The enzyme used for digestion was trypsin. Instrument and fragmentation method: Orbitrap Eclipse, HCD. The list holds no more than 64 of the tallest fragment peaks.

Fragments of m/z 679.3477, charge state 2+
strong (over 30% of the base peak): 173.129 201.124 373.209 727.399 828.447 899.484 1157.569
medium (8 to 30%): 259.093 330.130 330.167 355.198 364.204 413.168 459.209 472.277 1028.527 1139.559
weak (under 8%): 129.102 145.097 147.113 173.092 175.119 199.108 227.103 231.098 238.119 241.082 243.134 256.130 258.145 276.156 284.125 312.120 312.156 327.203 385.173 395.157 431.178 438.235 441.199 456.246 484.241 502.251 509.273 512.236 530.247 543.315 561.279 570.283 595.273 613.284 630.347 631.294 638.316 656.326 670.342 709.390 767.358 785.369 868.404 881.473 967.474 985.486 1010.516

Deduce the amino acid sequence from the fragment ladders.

The precursor sits at m/z 679.3477 with charge 2+, so the neutral mass is 1356.681 Da.

y-ion ladder, read starting at the C-terminus, from H2O plus a proton (19.018):
y1 147.113: +128.095 = K
y2 276.156: +129.043 = E
y3 373.209: +97.053 = P
y4 472.277: +99.068 = V
y5 543.315: +71.038 = A
y6 630.347: +87.032 = S
y7 727.399: +97.052 = P
y8 828.447: +101.048 = T
y9 899.484: +71.037 = A
y10 1028.527: +129.043 = E
y11 1157.569: +129.042 = E
From the final y ion to the whole peptide (MH+): 200.12 = a gap, perhaps L/I + S, or T + V

From the N-terminus, the b series, with one proton (1.007) as its origin:
b2 201.124: +200.117 = a gap, perhaps L/I + S, or T + V
b3 330.167: +129.043 = E
b4 459.209: +129.042 = E
b5 530.247: +71.038 = A
b6 631.294: +101.047 = T
b? 985.486: +354.192 = a gap that this step does not resolve
From the last b ion to the whole peptide (MH+, less water): 354.19 = a gap that this step does not resolve

Combined: <gap 200.117>EEATPSAVPEK. These steps give only the mass of each gap.

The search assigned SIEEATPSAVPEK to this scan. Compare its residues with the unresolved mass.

200.117: SI, 200.116 by calculation
The whole peptide comes to 1356.677 Da, against 1356.681 measured.

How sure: 0.99
Identified fragments:
| m/z | ion |
|---|---|
| 147.11 | y1 |
| 276.16 | y2 |
| 373.21 | y3 |
| 472.28 | y4 |
| 543.32 | y5 |
| 630.35 | y6 |
| 727.40 | y7 |
| 364.20 | y7++ |
| 828.45 | y8 |
| 899.48 | y9 |
| 1028.53 | y10 |
| 1157.57 | y11 |
| 201.12 | b2 |
| 330.17 | b3 |
| 459.21 | b4 |
| 530.25 | b5 |
| 631.29 | b6 |
| 985.49 | b10 |
| 129.10 | y1-H2O |
| 258.15 | y2-H2O |
| 355.20 | y3-H2O |
| 709.39 | y7-H2O |
| 881.47 | y9-H2O |
| 1010.52 | y10-H2O |
| 1139.56 | y11-H2O |
| 570.28 | y11-H2O++ |
| 312.16 | b3-H2O |
| 441.20 | b4-H2O |
| 512.24 | b5-H2O |
| 613.28 | b6-H2O |
| 868.40 | b9-H2O |
| 967.47 | b10-H2O |
| 173.13 | a2 |
| 502.25 | a5 |
| 670.34 | parent-H2O++ |
| 145.10 | internal-AT-CO |
| 173.09 | internal-AT |
| 199.11 | internal-TP |
| 227.10 | internal-PE |
| 231.10 | internal-EE-CO |
| 238.12 | internal-PSA-H2O |
| 241.08 | internal-EE-H2O |
| 243.13 | internal-IE |
| 256.13 | internal-PSA |
| 259.09 | internal-EE |
| 312.12 | internal-EEA-H2O |
| 330.13 | internal-EEA |
| 431.18 | internal-EEAT |